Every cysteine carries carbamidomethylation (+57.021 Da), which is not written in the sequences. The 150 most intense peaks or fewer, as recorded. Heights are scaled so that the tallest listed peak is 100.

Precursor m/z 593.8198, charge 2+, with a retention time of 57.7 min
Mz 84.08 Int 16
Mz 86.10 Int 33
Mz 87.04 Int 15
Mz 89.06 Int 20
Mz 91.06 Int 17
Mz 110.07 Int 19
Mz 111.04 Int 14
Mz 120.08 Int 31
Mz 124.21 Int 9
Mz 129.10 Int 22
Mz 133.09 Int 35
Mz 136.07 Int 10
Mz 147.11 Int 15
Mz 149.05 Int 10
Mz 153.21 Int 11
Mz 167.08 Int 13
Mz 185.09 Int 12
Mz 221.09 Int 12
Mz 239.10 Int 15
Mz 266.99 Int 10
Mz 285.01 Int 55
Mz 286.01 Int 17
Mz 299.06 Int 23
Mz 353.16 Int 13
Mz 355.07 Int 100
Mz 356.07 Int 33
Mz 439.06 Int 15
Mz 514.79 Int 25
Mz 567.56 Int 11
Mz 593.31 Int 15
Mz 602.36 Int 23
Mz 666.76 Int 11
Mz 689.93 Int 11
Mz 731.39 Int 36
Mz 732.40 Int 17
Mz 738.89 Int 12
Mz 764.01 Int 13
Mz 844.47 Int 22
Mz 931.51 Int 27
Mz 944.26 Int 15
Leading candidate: TGPSLEGDLGLK, 99%
Modifications: none
Theoretical neutral mass: 1185.6241 Da
Precursor mass error: +0.8 ppm
Protein match: Neuroblast differentiation-associated protein AHNAK (AHNAK, Q09666)
Residues: 376-387
Observed mass: 1185.625 Da
Residues whose order the peaks leave open: T1-G2, G7-L11
Peaks accounted for: 731.39 (y7), 86.10 (Imm-L/I), 931.51 (y9), 514.79 (y10 2+), 602.36 (y6), 129.10 (y1-H2O), 844.47 (y8), 84.08 (Imm-K-NH3), 147.11 (y1)

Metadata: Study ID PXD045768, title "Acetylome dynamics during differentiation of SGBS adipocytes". In terms of species, the sample is from Homo sapiens. Sample details: strain: SGBS; material: differentiating adipocytes (cells); treatment: adipogenic differentiation; extract: acetyl-lysine immunoaffinity enriched peptides. Digestion protease: trypsin. What were the spectra measured on? Q Exactive HF.